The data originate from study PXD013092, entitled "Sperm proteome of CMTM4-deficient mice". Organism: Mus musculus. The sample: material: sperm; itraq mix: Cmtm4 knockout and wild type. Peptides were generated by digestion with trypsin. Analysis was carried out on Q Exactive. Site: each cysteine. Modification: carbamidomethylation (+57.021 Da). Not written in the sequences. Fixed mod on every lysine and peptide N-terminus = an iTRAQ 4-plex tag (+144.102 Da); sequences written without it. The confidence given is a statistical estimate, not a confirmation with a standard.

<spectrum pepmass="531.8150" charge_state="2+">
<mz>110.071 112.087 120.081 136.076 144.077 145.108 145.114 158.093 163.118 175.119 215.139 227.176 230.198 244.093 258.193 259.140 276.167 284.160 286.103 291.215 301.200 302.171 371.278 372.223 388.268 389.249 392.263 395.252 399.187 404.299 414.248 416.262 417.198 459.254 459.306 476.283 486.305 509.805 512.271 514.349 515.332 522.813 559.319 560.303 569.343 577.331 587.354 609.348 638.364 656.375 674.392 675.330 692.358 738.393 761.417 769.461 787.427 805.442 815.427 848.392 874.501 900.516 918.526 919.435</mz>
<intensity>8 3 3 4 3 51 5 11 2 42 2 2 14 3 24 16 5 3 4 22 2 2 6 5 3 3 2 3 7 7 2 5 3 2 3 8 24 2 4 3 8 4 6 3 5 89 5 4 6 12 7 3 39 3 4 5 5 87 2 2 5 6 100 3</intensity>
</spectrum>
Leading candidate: IIDTSLTR (confident)
PTMs: only the fixed ones
Theoretical neutral mass: 1061.6203 Da
Matched intensity: 66%
Bond coverage: 7 of 7
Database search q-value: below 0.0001
Protein match: Peptidyl-prolyl cis-trans isomerase FKBP11 (Fkbp11, Q9D1M7)
Protein positions: 73-80
Species: Mus musculus
Observed mass: 1061.615 Da
Fragment matches:
175.119 y1
276.167 y2
389.249 y3
476.283 y4
577.331 y5
692.358 y6
805.442 y7
258.193 b1
371.278 b2
486.305 b3
587.354 b4
158.093 y1-NH3
259.140 y2-NH3
372.223 y3-NH3
459.254 y4-NH3
559.319 y5-H2O
560.303 y5-NH3
675.330 y6-NH3
787.427 y7-H2O
569.343 b4-H2O
656.375 b5-H2O
769.461 b6-H2O
230.198 a1
522.813 precursor-H2O(2+)
215.139 internal LT
284.160 internal TSL-H2O
302.171 internal TSL
417.198 internal IDTS
112.087 Imm-R-NH3
145.108 cleaved tag